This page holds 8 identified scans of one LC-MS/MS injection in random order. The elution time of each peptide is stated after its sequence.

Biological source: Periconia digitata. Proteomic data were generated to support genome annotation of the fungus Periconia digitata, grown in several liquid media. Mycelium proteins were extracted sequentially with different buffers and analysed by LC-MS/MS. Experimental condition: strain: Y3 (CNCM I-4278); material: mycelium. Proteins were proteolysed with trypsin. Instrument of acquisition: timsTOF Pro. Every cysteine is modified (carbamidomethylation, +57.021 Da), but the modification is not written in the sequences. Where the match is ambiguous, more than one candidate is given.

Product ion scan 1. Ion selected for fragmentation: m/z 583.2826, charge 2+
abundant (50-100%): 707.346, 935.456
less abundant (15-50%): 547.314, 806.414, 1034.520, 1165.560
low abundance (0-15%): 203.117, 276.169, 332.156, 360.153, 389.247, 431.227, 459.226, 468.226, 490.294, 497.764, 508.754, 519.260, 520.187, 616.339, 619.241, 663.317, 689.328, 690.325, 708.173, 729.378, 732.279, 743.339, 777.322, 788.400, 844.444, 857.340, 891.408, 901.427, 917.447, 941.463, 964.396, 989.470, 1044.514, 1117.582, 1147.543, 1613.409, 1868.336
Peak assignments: {"276.169": "y2", "389.247": "y3", "490.294": "y4", "547.314": "y5", "707.346": "y6", "806.414": "y7", "935.456": "y8", "468.226": "y8^2+", "1034.520": "y9", "360.153": "b3", "459.226": "b4", "777.322": "b7", "689.328": "y6-H2O", "690.325": "y6-NH3", "788.400": "y7-H2O", "917.447": "y8-H2O", "508.754": "y9-H2O^2+", "203.117": "a2", "431.227": "a4", "1165.560": "parent"}
Candidate sequences:
  MVEVCGTITR [99%]
Recorded at 18.4 min

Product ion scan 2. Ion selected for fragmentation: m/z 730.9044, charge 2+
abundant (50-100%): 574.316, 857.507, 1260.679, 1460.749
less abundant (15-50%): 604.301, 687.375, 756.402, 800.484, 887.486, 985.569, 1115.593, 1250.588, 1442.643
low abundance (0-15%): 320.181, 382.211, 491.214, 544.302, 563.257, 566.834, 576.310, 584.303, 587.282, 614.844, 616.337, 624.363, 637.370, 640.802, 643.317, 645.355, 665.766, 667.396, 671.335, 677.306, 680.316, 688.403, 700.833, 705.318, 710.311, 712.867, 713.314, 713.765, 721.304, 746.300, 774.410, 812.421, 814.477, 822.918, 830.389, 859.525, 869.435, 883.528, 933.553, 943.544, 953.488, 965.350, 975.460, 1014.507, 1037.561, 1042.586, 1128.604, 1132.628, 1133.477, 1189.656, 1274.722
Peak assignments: {"574.316": "y6", "800.484": "y8", "857.507": "y9", "985.569": "y10", "1132.628": "y11", "1189.656": "y12", "1260.679": "y13", "604.301": "b6", "774.410": "b8", "887.486": "b9", "1128.604": "b12", "1115.593": "y11-NH3", "587.282": "b6-NH3", "643.317": "b7-H2O", "756.402": "b8-H2O", "576.310": "a6"}
Candidate sequences:
  SLAGFQGLLPGSVSK [99%]
Recorded at 34.5 min

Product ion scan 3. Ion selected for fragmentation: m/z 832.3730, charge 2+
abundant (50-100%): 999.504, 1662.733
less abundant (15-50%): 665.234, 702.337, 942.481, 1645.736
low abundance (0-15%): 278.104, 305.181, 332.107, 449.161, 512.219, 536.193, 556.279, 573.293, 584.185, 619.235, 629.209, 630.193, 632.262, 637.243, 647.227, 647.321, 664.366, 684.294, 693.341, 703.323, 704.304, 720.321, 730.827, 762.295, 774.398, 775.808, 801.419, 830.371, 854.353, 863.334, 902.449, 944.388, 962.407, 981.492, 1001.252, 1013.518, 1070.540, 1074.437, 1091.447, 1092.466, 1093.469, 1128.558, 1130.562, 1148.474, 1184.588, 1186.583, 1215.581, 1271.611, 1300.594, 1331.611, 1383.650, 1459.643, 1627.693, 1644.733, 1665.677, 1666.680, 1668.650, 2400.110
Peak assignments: {"305.181": "y3", "573.293": "y6", "702.337": "y7", "801.419": "y8", "902.449": "y9", "999.504": "y10", "1128.558": "y11", "1215.581": "y12", "1459.643": "y14", "449.161": "b4", "536.193": "b5", "665.234": "b6", "762.295": "b7", "863.334": "b8", "962.407": "b9", "1091.447": "b10", "1148.474": "b11", "556.279": "y6-NH3", "981.492": "y10-H2O", "647.227": "b6-H2O", "944.388": "b9-H2O", "637.243": "a6", "332.107": "int EDS"}
Candidate sequences:
  GFEDSEPTVEGPNGTK [99%]
Further peaks fit a co-eluting peptide: YNLSNGAPAPESVTNK (2+, m/z 831.40): y7 774.398, y9 942.481, y10 1013.518, y11 1070.540, y12 1184.588, y13 1271.611
Recorded at 18.7 min

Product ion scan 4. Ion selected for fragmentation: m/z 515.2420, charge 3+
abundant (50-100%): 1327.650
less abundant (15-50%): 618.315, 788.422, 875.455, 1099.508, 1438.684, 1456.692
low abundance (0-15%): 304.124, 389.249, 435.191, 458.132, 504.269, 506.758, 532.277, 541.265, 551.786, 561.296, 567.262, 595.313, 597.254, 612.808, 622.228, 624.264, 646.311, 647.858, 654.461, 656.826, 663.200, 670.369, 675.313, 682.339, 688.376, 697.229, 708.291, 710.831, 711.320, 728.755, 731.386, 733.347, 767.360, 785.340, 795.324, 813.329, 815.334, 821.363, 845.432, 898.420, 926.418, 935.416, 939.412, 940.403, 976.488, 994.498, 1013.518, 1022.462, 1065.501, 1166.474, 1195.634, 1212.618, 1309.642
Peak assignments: {"389.249": "y3", "504.269": "y4", "561.296": "y5", "618.315": "y6", "788.422": "y8", "875.455": "y9", "506.758": "y10^2+", "1212.618": "y12", "1327.650": "y13", "1456.692": "y14", "813.329": "b8", "926.418": "b9", "994.498": "y10-H2O", "541.265": "y11-H2O^2+", "1309.642": "y13-H2O", "1438.684": "y14-H2O", "795.324": "b8-H2O", "1022.462": "b11-H2O", "785.340": "a8", "898.420": "a9"}
Candidate sequences:
  SEDLSHSGLGGDTLR [99%]
Recorded at 17.8 min

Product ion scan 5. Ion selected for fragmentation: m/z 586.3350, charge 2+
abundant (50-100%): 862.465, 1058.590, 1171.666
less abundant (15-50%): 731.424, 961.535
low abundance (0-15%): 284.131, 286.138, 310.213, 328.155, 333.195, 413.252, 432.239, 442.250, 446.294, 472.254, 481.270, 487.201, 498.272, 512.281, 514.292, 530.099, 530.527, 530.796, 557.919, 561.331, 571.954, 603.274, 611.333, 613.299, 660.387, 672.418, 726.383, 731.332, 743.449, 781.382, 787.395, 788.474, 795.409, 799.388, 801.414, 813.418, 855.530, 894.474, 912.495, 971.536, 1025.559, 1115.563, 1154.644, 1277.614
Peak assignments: {"446.294": "y4", "561.331": "y5", "660.387": "y6", "731.424": "y7", "862.465": "y8", "961.535": "y9", "481.270": "y9^2+", "1058.590": "y10", "310.213": "b3", "512.281": "b5", "726.383": "b7", "813.418": "b8", "912.495": "b9", "1025.559": "b10", "795.409": "b8-H2O", "894.474": "b9-H2O", "1171.666": "parent", "286.138": "int AVD", "498.272": "int PVMAV", "613.299": "int PVMAVD"}
Candidate sequences:
  LPVMAVDSVLK [99%]
Recorded at 33.0 min

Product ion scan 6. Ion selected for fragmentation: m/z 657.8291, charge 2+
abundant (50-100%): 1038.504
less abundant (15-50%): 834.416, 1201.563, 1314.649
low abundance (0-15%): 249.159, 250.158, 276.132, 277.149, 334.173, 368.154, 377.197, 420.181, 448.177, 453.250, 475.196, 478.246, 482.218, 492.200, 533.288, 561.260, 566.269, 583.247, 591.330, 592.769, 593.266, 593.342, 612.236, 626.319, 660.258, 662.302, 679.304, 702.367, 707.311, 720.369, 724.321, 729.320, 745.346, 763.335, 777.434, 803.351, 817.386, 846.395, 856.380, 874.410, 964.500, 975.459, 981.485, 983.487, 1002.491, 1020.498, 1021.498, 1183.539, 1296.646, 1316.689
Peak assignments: {"377.197": "y3", "478.246": "y4", "591.330": "y5", "720.369": "y6", "834.416": "y7", "981.485": "y8", "1038.504": "y9", "1201.563": "y10", "277.149": "b2", "334.173": "b3", "724.321": "b6", "702.367": "y6-H2O", "817.386": "y7-NH3", "1020.498": "y9-H2O", "1183.539": "y10-H2O", "592.769": "y10-NH3^2+", "1021.498": "b9-H2O", "249.159": "a2", "1314.649": "parent", "368.154": "int YGF", "448.177": "int GFNE"}
Candidate sequences:
  IYGFNEITTEK [99%]
Recorded at 27.9 min

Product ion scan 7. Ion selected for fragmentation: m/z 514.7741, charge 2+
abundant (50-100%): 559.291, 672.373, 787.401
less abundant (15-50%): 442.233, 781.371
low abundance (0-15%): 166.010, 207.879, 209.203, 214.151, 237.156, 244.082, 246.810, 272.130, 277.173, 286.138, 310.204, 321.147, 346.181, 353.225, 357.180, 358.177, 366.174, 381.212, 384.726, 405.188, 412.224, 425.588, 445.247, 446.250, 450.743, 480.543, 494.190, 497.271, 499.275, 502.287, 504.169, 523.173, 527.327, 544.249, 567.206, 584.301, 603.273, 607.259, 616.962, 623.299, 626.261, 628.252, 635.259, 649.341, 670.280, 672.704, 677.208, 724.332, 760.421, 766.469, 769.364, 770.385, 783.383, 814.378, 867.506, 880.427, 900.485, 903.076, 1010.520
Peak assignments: {"346.181": "y3", "445.247": "y4", "559.291": "y6", "672.373": "y7", "787.401": "y8", "900.485": "y9", "450.743": "y9^2+", "584.301": "b7", "272.130": "y2-NH3", "442.233": "y9-NH3^2+", "214.151": "a3", "286.138": "int DLG"}
Candidate sequences:
  GALDLGGVGNR [99%]
Recorded at 21.3 min

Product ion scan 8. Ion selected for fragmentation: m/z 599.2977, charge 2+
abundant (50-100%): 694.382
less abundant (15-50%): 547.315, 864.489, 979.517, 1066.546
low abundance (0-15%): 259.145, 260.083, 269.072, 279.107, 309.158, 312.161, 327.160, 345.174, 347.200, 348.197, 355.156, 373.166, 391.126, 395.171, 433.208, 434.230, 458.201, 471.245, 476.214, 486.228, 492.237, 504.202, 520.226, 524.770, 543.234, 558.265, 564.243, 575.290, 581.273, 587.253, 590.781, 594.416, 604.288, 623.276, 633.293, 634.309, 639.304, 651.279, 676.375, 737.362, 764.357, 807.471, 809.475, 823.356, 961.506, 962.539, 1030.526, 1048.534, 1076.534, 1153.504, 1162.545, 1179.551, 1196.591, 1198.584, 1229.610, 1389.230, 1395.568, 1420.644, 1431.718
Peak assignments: {"347.200": "y3", "434.230": "y4", "547.315": "y5", "694.382": "y6", "807.471": "y7", "864.489": "y8", "979.517": "y9", "1066.546": "y10", "391.126": "b4", "504.202": "b5", "651.279": "b6", "764.357": "b7", "676.375": "y6-H2O", "961.506": "y9-H2O", "1048.534": "y10-H2O", "524.770": "y10-H2O^2+", "476.214": "a5", "590.781": "parent-NH3^2+", "433.208": "int DGLF"}
Candidate sequences:
  MSDGLFLSTAR [99%]
Recorded at 28.7 min